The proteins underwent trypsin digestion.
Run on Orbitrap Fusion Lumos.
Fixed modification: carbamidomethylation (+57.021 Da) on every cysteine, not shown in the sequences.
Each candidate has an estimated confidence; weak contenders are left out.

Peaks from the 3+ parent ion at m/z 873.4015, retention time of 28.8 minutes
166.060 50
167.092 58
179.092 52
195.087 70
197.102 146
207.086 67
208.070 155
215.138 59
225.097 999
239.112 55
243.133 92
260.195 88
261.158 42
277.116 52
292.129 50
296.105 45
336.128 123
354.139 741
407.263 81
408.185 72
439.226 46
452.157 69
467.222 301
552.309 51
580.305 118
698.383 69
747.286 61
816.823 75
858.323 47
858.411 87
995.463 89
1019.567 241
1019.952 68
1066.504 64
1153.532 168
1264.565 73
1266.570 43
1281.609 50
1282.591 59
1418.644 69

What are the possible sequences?
SHELIFENETHQSAHCYQFLK - 99%

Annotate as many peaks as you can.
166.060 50 unassigned
167.092 58 unassigned
179.092 52 unassigned
195.087 70 unassigned
197.102 146 a2
207.086 67 b2-H2O
208.070 155 unassigned
215.138 59 internal EL-CO
225.097 999 b2
239.112 55 internal TH
243.133 92 internal EL
260.195 88 y2
261.158 42 internal IF
277.116 52 internal FE
292.129 50 internal YQ
296.105 45 unassigned
336.128 123 b3-H2O
354.139 741 b3
407.263 81 y3
408.185 72 unassigned
439.226 46 a4
452.157 69 internal CYQ
467.222 301 b4
552.309 51 a5
580.305 118 b5
698.383 69 y5
747.286 61 unassigned
816.823 75 unassigned
858.323 47 unassigned
858.411 87 y6
995.463 89 y7
1019.567 241 unassigned
1019.952 68 y16(2+)
1066.504 64 y8
1153.532 168 y9
1264.565 73 y10-NH3
1266.570 43 unassigned
1281.609 50 unassigned
1282.591 59 unassigned
1418.644 69 y11

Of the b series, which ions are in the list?
b2, b3, b4 and b5.

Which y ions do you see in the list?
y2, y3, y5, y6, y7, y8, y9, y11 and y16.

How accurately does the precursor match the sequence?
The calculated m/z comes out at 873.4079, for an error of -7.4 ppm.

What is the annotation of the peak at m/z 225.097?
Identity of m/z 225.097: b2 - the first 2 residues (SH), charge 1+.